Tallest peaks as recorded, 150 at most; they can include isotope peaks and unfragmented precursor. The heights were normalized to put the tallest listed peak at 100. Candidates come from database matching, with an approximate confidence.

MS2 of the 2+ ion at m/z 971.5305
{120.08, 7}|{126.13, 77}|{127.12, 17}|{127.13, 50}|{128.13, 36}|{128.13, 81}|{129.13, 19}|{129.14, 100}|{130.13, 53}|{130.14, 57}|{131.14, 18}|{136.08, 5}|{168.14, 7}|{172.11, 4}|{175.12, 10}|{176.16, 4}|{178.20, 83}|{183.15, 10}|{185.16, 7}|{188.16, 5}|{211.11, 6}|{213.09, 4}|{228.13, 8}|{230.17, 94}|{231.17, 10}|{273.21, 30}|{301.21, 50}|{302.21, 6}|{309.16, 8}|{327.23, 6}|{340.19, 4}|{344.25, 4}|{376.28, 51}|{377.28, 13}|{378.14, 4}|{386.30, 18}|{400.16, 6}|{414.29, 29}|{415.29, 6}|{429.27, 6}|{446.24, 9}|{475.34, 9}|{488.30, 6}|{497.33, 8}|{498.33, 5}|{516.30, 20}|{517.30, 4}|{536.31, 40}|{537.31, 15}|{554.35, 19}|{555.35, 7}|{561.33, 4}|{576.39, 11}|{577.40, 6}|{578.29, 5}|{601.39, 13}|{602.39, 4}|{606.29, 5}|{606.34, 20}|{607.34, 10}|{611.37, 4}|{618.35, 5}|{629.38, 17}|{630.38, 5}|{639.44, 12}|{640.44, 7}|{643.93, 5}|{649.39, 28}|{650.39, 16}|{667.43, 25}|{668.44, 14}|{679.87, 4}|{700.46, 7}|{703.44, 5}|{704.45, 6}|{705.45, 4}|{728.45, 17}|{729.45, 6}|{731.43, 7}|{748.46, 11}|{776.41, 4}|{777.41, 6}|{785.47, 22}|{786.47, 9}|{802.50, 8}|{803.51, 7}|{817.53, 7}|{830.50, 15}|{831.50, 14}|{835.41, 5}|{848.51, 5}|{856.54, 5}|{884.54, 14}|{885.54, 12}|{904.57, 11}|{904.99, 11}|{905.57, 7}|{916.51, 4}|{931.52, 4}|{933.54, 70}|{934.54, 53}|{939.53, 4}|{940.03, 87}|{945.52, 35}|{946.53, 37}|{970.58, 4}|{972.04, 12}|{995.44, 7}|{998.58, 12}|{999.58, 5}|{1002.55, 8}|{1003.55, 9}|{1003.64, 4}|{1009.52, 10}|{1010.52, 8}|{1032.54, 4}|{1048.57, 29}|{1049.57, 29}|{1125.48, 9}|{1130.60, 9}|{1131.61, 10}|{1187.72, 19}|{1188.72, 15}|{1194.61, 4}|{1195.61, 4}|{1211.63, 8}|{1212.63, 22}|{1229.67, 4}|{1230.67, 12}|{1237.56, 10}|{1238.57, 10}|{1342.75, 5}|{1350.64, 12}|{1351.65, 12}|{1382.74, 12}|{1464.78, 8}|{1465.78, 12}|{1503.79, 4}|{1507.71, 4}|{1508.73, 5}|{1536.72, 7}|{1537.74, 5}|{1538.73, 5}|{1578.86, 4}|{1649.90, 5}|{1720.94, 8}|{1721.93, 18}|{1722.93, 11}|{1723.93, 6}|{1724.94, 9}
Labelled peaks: 376.28 -> y1 +K[+229.1629], 536.31 -> y2 +C[+57.0215], 649.39 -> y3 +L, 748.46 -> y4 +V, 933.54 -> y6 +GQ, 1048.57 -> y7 +N[+0.9840], 1211.63 -> y8 +Y, 301.21 -> b1 +[+229.1629]-A, 414.29 -> b2 +L, 561.33 -> b3 +M[+15.9949], 618.35 -> b4 +G, 731.43 -> b5 +L, 1009.52 -> b7 +YN[+0.9840], 1194.61 -> b9 +GQ, 916.51 -> y6-NH3, 1464.78 -> y11-CH4SO, 497.33 -> b3-CH4SO, 554.35 -> b4-CH4SO, 667.43 -> b5-CH4SO, 830.50 -> b6-CH4SO, 945.52 -> b7-CH4SO, 1130.60 -> b9-CH4SO, 1229.67 -> b10-CH4SO, 1342.75 -> b11-CH4SO, 273.21 -> a1, 386.30 -> a2, 703.44 -> a5, 939.53 -> parent-CH4SO^2, 136.08 -> immonium Y, 230.17 -> whole tag, 126.13 -> reporter, 127.12 -> reporter, 127.13 -> reporter, 128.13 -> reporter, 128.13 -> reporter, 129.13 -> reporter, 129.14 -> reporter, 130.13 -> reporter, 130.14 -> reporter, 131.14 -> reporter, 231.17 -> whole tag isotope, 302.21 -> b1 isotope, 377.28 -> y1 isotope, 415.29 -> b2 isotope, 498.33 -> b3-CH4SO isotope, 537.31 -> y2 isotope, 555.35 -> b4-CH4SO isotope, 650.39 -> y3 isotope, 668.44 -> b5-CH4SO isotope, 831.50 -> b6-CH4SO isotope, 934.54 -> y6 isotope, 946.53 -> b7-CH4SO isotope, 1010.52 -> b7 isotope, 1049.57 -> y7 isotope, 1131.61 -> b9-CH4SO isotope, 1195.61 -> b9 isotope, 1465.78 -> y11-CH4SO isotope
Sequences that fit:
1. [+229.1629]-ALM[+15.9949]GLYN[+0.9840]GQVLC[+57.0215]K[+229.1629] - 99%
Mods: a TMT 6/10/11-plex tag on the N-terminus, oxidation on M3, deamidation on N7, carbamidomethylation on C12 and a TMT 6/10/11-plex tag on K13
Calculated monoisotopic mass: 1941.0469 Da
Precursor error: -0.3 ppm
Intensity explained: 60%
Bond coverage: 11 of 12
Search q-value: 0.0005
Protein match: Trifunctional enzyme subunit alpha, mitochondrial (Hadha, Q8BMS1)
Protein positions: 338-350
Measured neutral mass: 1941.046 Da

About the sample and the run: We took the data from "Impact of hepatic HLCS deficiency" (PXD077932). Sample from Mus musculus. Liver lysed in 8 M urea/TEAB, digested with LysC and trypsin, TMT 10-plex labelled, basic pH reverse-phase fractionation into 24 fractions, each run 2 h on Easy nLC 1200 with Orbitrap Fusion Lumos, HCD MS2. Experimental condition: run type: fraction series; material: liver; genotype: Hlcs floxed; time: 24 h fasted; tmt mix: eGFP-injected control and iCre-injected Hlcs liver knockout; fraction: 10. Proteins were proteolysed with trypsin. MS2 spectra: HCD, acquired on Orbitrap Fusion Lumos.